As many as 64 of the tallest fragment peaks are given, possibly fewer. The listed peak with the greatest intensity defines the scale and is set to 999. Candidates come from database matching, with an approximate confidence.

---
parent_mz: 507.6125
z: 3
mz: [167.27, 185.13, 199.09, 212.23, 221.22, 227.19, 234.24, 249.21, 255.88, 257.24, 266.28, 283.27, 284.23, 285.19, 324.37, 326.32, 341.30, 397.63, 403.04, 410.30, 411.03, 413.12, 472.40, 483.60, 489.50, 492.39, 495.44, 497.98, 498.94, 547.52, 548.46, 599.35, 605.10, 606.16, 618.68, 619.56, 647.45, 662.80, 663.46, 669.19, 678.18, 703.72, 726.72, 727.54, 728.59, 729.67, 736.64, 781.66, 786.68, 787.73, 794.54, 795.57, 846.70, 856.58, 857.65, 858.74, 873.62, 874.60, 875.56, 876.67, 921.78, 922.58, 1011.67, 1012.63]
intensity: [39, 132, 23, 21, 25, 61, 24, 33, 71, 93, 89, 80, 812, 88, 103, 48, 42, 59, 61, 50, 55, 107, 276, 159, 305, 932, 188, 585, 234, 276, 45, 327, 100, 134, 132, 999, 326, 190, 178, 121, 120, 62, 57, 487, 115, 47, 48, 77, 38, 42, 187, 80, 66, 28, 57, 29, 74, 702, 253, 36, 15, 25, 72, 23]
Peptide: R(+10)IYGVQFHPEVR(+10)
Certainty: 99%
Modifications: a heavy SILAC label on R1 and a heavy SILAC label on R12
Elemental formula: C57[13C]12H105N13[15N]8O17
Calculated mass: 1519.8163 Da
Error: -0.4 ppm
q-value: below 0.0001
Species: Staphylococcus aureus
Order taken from the database: I2-V5
Peak annotations: 167.27: y1-H2O, 185.13: y1, 255.88: y4²⁺, 266.28: y2-H2O, 284.23: y2, 324.37: y5²⁺, 413.12: y3, 472.40: a4, 492.39: y4-H2O, 599.35: b5, 619.56: b10²⁺, 647.45: y5, 669.19: b11²⁺ or y11-H2O²⁺, 678.18: y11²⁺, 727.54: b6, 728.59: b6 13C, 794.54: y6, 795.57: y6 13C, 856.58: b7-H2O, 874.60: b7, 875.56: b7 13C, 922.58: y7, 1011.67: b8, 1012.63: b8 13C

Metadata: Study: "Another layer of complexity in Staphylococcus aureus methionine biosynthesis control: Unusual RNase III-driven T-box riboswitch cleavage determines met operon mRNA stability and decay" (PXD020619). The analysed material came from Staphylococcus aureus subsp. aureus str. Newman. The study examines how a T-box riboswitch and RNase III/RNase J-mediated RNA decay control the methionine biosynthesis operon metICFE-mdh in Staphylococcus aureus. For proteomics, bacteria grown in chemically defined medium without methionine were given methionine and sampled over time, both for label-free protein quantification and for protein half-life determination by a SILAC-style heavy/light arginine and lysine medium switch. Sample conditions: strain: Newman; material: cells; medium: chemically defined medium without methionine; treatment: methionine addition after methionine deprivation; dose: 10 mM methionine. The enzyme used for digestion was trypsin. The fragment scans are low resolution (about ±0.5 m/z).